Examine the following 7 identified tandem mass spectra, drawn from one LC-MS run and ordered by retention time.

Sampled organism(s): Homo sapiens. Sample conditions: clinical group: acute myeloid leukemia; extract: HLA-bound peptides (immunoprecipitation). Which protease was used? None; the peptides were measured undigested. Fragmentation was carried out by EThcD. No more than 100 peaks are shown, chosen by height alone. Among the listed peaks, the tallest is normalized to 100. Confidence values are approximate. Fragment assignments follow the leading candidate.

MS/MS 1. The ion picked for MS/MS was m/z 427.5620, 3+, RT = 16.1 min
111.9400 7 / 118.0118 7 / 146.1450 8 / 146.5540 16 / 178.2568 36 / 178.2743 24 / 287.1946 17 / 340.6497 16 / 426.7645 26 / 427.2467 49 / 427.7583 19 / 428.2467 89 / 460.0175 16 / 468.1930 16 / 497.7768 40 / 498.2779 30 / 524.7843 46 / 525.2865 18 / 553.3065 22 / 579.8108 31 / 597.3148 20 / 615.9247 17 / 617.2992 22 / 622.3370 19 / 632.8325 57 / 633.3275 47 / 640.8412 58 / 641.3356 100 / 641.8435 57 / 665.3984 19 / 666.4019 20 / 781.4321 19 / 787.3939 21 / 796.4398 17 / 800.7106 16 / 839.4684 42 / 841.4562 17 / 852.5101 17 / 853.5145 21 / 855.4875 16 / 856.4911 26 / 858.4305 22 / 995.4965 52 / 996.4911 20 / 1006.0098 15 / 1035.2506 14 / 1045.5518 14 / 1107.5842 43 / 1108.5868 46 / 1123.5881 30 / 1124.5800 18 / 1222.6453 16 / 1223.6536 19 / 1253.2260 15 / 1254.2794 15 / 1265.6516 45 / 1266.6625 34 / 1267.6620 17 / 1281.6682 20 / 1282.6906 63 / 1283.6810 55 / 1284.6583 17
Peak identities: 796.4398 y7, 497.7768 y9++, 597.3148 y11++, 287.1946 z2, 665.3984 z6, 787.3939 c8, 858.4305 c9, 995.4965 c10, 1123.5881 c11, 666.4019 z6+H, 781.4321 z7+H, 1107.5842 z10+H, 640.8412 parent++, 498.2779 y9++ isotope, 996.4911 c10 isotope, 1108.5868 z10+H isotope
Peptide candidates: {"SAQPTDLGAHKR": "99%"}
Modified residues: none | Backbone bonds with an ion: 8 of 11 | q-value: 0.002 | From protein: Interferon regulatory factor 2-binding protein 2 (IRF2BP2, Q7Z5L9)

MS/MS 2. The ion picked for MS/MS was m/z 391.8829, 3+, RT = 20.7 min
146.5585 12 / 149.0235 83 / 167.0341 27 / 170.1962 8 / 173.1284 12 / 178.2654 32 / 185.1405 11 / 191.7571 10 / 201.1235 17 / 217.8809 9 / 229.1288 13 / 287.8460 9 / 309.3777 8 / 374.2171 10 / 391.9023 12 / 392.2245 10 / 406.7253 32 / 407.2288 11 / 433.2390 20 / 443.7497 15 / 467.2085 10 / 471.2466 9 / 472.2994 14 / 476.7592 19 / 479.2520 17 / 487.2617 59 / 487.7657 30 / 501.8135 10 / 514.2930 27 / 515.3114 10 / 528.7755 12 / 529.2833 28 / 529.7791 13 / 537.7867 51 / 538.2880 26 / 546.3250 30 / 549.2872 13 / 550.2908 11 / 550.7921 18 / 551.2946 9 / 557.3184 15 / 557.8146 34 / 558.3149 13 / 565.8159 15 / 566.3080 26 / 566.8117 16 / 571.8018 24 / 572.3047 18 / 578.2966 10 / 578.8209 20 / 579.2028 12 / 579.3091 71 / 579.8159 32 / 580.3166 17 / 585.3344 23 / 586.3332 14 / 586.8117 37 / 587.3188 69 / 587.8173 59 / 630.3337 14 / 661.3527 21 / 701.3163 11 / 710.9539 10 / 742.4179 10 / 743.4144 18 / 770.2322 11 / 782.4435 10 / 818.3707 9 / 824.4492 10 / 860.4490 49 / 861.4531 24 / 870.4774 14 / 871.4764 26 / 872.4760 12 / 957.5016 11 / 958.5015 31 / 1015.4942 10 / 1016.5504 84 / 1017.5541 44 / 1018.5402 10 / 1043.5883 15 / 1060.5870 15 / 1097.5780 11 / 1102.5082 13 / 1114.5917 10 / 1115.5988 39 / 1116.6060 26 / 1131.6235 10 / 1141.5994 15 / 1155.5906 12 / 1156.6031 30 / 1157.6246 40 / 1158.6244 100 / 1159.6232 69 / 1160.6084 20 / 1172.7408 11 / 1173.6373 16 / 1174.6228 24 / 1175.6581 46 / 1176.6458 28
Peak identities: 443.7497 y7++, 487.2617 y8++, 537.7867 y9++, 514.2930 z4, 742.4179 z6, 870.4774 z7, 957.5016 z8, 479.2520 z8++, 201.1235 b2, 433.2390 c4, 546.3250 c5, 661.3527 c6, 860.4490 c8, 1016.5504 c9, 528.7755 y9-H2O++, 630.3337 z5+H, 743.4144 z6+H, 871.4764 z7+H, 958.5015 z8+H, 173.1284 a2, 587.3188 parent++, 1173.6373 parent, 487.7657 y8++ isotope, 538.2880 y9++ isotope, 587.8173 parent++ isotope, 861.4531 c8 isotope, 872.4760 z7+H isotope, 1017.5541 c9 isotope
Peptide candidates: {"VTSQIDAQRR": "99%"}
Modified residues: none | Backbone bonds with an ion: 8 of 9 | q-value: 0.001 | From protein: THO complex subunit 4 (ALYREF, Q86V81)

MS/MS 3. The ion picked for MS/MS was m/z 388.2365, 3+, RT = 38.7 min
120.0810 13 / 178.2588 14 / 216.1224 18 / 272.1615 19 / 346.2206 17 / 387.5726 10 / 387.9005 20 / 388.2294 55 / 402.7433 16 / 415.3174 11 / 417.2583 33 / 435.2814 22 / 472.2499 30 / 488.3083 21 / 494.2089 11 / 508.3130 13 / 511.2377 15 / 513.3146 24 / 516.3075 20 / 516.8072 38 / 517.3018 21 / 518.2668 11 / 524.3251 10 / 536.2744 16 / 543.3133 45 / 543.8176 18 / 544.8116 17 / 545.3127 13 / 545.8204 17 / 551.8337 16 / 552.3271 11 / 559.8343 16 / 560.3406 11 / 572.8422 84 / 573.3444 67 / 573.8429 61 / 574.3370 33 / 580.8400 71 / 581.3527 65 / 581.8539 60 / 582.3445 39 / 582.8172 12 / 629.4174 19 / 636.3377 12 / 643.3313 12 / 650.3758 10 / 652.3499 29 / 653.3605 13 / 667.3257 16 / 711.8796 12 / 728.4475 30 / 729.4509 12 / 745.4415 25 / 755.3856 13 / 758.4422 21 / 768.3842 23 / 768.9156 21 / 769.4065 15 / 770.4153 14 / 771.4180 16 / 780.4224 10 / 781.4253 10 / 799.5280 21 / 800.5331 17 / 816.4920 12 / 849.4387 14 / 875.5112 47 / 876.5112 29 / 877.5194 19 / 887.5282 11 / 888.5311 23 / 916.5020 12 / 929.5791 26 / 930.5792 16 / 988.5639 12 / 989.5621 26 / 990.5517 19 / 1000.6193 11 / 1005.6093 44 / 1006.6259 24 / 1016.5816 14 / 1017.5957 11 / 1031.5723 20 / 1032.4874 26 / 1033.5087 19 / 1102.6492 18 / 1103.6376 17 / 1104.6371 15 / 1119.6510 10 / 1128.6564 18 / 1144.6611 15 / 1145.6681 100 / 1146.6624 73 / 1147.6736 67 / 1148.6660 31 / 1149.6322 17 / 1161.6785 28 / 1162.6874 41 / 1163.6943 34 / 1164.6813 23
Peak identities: 508.3130 y9++, 629.4174 z5, 799.5280 z7, 518.2668 b5, 988.5639 b9, 636.3377 c6, 1005.6093 c9, 800.5331 z7+H, 929.5791 z8+H, 1000.6193 z9+H, 876.5112 c8-H, 581.8539 parent++, 1162.6874 parent, 120.0810 F immonium, 877.5194 c8-H isotope, 930.5792 z8+H isotope, 1163.6943 parent isotope
Peptide candidates: {"FAEGITKIKR": "90%"}
Modified residues: none | Backbone bonds with an ion: 5 of 9 | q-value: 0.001 | From protein: Exosome RNA helicase MTR4 (MTREX, P42285)

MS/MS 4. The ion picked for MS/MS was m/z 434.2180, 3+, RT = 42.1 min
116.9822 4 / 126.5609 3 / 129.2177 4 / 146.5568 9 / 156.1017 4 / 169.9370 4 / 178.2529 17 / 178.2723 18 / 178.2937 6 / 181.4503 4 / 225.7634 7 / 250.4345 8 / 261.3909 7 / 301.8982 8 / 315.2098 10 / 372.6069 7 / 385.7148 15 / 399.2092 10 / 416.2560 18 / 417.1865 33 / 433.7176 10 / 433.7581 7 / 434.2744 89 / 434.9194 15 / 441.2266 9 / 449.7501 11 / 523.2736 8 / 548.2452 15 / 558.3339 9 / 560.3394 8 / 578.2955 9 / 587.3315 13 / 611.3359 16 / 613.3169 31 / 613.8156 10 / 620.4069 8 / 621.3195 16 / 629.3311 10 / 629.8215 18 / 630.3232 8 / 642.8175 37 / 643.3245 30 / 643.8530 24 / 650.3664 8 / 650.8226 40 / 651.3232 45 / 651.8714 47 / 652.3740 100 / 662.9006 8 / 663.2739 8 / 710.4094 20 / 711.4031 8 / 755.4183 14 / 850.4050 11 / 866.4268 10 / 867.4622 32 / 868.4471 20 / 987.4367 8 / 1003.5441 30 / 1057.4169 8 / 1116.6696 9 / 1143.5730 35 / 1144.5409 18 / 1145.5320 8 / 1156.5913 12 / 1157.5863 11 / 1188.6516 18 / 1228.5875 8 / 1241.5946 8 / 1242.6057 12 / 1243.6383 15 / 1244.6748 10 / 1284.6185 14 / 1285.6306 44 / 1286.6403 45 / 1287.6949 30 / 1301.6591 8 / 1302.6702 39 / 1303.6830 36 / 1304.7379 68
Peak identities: 385.7148 y6++, 449.7501 y7++, 578.2955 z9++, 548.2452 c4, 663.2739 c5, 987.4367 c8, 1143.5730 c9, 441.2266 y7-NH3++, 755.4183 z6+H, 1156.5913 z9+H, 650.8226 parent++, 651.3232 parent++ isotope, 1157.5863 z9+H isotope
Peptide candidates: {"ESWQDVPQRR": "99%"}
Modified residues: none | Backbone bonds with an ion: 6 of 9 | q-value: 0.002 | From protein: Histone-lysine N-methyltransferase 2B (KMT2B, Q9UMN6)

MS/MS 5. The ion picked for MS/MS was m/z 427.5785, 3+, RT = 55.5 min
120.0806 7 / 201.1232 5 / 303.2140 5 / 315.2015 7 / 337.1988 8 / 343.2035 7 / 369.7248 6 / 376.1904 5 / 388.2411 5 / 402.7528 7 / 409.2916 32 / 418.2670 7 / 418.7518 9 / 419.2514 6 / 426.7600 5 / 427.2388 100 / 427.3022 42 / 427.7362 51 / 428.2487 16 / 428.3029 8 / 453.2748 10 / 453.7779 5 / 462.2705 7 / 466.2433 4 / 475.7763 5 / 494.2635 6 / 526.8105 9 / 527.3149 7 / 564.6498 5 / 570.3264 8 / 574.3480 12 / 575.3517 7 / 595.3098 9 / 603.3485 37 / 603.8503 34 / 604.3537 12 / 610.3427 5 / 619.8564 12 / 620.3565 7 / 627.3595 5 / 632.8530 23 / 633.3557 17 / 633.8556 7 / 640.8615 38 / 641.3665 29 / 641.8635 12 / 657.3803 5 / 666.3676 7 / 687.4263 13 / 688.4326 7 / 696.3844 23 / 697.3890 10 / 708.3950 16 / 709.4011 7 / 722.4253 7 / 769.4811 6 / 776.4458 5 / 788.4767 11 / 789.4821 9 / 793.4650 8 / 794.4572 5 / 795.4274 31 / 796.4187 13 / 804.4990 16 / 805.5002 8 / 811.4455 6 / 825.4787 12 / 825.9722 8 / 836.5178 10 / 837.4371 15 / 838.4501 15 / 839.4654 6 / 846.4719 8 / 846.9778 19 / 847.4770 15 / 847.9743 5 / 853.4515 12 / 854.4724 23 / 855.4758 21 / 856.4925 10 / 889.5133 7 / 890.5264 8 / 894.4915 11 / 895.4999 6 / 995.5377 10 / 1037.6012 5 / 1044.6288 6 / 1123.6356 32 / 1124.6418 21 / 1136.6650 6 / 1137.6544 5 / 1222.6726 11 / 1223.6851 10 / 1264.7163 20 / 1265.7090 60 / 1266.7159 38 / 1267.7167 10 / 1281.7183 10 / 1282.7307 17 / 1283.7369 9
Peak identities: 303.2140 y2, 804.4990 y7, 402.7528 y7++, 453.2748 y8++, 526.8105 y9++, 388.2411 z3, 574.3480 z5, 687.4263 z6, 788.4767 z7, 889.5133 z8, 376.1904 b3, 494.2635 c4, 595.3098 c5, 708.3950 c6, 795.4274 c7, 894.4915 c8, 995.5377 c9, 1123.6356 c10, 575.3517 z5+H, 688.4326 z6+H, 789.4821 z7+H, 890.5264 z8+H, 1037.6012 z9+H, 1136.6650 z10+H, 201.1232 a2, 640.8615 parent++, 120.0806 F immonium, 453.7779 y8++ isotope, 527.3149 y9++ isotope, 641.3665 parent++ isotope, 641.8635 parent++ 2nd isotope, 709.4011 c6 isotope, 805.5002 y7 isotope, 895.4999 c8 isotope, 1124.6418 c10 isotope
Peptide candidates: {"EVFTTLSVTKR": "99%"}
Modified residues: none | Backbone bonds with an ion: 9 of 10 | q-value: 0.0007 | From protein: Thioredoxin reductase 1, cytoplasmic (TXNRD1, Q16881)

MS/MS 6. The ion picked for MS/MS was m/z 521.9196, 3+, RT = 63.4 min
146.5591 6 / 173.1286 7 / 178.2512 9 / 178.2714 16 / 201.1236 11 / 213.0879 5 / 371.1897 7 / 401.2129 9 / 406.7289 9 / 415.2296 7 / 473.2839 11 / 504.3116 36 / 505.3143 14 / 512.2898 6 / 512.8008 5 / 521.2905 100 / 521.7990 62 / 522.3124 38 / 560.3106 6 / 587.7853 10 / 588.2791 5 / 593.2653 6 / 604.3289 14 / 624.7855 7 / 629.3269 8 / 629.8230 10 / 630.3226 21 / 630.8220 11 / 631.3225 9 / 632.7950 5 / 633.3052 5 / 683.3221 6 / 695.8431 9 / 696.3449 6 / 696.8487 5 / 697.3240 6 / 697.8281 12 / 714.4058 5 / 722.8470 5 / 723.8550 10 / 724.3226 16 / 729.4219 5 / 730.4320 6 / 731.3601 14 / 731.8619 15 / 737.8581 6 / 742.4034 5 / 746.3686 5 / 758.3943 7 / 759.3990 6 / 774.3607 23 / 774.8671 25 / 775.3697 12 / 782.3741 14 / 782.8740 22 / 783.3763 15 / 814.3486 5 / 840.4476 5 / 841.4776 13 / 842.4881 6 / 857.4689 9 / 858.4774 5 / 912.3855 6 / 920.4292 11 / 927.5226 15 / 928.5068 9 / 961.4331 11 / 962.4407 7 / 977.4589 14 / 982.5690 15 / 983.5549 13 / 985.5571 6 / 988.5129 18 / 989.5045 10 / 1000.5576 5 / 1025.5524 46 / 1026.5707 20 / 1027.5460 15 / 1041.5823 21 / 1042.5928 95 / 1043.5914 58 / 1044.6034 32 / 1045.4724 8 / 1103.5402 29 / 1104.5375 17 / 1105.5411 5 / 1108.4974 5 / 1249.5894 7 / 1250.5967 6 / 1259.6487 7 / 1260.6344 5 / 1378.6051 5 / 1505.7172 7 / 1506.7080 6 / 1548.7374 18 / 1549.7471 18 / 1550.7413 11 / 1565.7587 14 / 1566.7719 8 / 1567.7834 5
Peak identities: 593.2653 y5, 724.3226 y6, 920.4292 y8, 977.4589 y9, 1108.4974 y10, 632.7950 y11++, 697.3240 y12++, 961.4331 z9, 624.7855 z11++, 371.1897 b7++, 840.4476 b8, 722.8470 b13++, 473.2839 c4, 604.3289 c5, 857.4689 c8, 988.5129 c9, 1103.5402 c10, 1259.6487 c11, 630.3226 c11++, 695.8431 c12++, 731.3601 c13++, 962.4407 z9+H, 1249.5894 z11+H, 782.3741 parent++, 630.8220 c11++ isotope, 631.3225 c11++ 2nd isotope, 696.3449 c12++ isotope, 696.8487 c12++ 2nd isotope, 731.8619 c13++ isotope, 782.8740 parent++ isotope, 783.3763 parent++ 2nd isotope, 858.4774 c8 isotope, 1104.5375 c10 isotope, 1105.5411 c10 2nd isotope, 1250.5967 z11+H isotope
Peptide candidates: {"GLERMGPVMDRMAT": "99%"}
Modified residues: none | Backbone bonds with an ion: 12 of 13 | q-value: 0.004 | From protein: Heterogeneous nuclear ribonucleoprotein M (HNRNPM, P52272)

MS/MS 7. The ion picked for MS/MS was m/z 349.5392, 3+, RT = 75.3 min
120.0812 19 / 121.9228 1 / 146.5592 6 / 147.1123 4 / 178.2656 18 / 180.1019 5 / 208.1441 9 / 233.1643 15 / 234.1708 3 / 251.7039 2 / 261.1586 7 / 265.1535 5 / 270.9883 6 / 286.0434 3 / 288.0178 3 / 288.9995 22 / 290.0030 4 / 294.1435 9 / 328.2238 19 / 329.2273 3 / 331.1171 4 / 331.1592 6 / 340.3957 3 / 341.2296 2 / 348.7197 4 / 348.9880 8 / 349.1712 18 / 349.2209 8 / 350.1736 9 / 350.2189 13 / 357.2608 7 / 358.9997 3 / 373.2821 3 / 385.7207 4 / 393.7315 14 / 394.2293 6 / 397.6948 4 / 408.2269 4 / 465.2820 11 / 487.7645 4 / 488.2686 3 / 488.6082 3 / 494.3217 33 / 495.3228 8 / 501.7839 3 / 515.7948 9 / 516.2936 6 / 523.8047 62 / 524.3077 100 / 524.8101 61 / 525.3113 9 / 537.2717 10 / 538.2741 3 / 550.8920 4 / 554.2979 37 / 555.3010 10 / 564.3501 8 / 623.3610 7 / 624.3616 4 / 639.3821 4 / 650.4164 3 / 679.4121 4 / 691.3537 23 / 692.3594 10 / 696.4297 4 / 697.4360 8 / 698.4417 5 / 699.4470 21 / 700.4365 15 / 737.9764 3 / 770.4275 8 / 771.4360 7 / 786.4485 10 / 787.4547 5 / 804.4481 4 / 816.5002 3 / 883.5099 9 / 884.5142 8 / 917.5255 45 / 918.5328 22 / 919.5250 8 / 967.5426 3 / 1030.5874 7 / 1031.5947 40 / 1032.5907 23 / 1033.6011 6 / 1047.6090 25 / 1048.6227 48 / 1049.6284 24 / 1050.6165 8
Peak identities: 147.1123 y1, 373.2821 y3, 639.3821 y5, 786.4485 y6, 393.7315 y6++, 357.2608 z3, 623.3610 z5, 770.4275 z6, 385.7207 z6++, 883.5099 z7, 261.1586 b2, 408.2269 b3, 537.2717 b4, 554.2979 c4, 691.3537 c5, 804.4481 c6, 917.5255 c7, 771.4360 z6+H, 233.1643 a2, 523.8047 parent++, 120.0812 F immonium, 394.2293 y6++ isotope, 538.2741 b4 isotope, 555.3010 c4 isotope, 624.3616 z5 isotope, 692.3594 c5 isotope, 787.4547 y6 isotope, 884.5142 z7 isotope, 918.5328 c7 isotope
Peptide candidates: {"FIFEHIIK": "99%"}
Modified residues: none | Backbone bonds with an ion: 7 of 7 | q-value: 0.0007 | From protein: Syntenin-1 (SDCBP, O00560)